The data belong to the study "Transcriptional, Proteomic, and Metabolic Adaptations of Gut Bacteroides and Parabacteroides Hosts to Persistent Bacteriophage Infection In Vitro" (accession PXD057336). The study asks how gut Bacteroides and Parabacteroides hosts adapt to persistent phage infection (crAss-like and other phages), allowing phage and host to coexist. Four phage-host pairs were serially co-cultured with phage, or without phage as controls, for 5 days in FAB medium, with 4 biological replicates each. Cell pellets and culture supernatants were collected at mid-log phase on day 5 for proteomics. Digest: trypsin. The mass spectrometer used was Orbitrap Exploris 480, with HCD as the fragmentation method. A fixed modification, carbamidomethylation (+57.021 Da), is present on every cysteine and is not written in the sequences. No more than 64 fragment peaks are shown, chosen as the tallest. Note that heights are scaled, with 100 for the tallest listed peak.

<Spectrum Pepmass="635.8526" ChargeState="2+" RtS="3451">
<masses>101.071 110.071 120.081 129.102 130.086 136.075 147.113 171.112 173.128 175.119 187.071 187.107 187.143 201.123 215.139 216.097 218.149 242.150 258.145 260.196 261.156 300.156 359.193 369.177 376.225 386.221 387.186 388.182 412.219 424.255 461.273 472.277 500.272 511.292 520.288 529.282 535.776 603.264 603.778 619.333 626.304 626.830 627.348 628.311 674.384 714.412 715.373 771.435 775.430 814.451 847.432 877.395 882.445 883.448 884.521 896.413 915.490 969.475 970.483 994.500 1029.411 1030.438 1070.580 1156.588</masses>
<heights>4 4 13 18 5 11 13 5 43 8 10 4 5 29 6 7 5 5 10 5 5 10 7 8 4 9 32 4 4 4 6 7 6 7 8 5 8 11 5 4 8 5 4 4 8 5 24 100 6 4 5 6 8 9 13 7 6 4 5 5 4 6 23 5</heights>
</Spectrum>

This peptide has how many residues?
Residue count: 13.

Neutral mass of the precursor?
Taking the proton mass 1.00728 off the m/z and then multiplying by 2 gives 1269.691 Da.

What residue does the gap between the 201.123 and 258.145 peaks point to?
With a residue mass of 57.021, glycine (G) matches the gap of 57.022.

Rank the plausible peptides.
SLGEIPAATAVNK
Confidence in the match: 0.99

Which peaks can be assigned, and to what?
129.102: y1-H2O | 130.086: y1-NH3 | 147.113: y1 | 171.112: int. LG | 173.128: a2 | 187.071: int. GE | 201.123: b2 | 258.145: b3 | 261.156: y2 | 300.156: int. LGE | 359.193: a4 | 369.177: b4-H2O | 386.221: y8++ | 387.186: b4 | 412.219: int. PAATA | 472.277: a5 | 500.272: b5 | 627.348: p-NH3++ | 674.384: y7 | 771.435: y8 | 884.521: y9 | 1070.580: y11

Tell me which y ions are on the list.
y1, y2, y7, y8, y9 and y11.

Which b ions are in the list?
b2, b3, b4 and b5.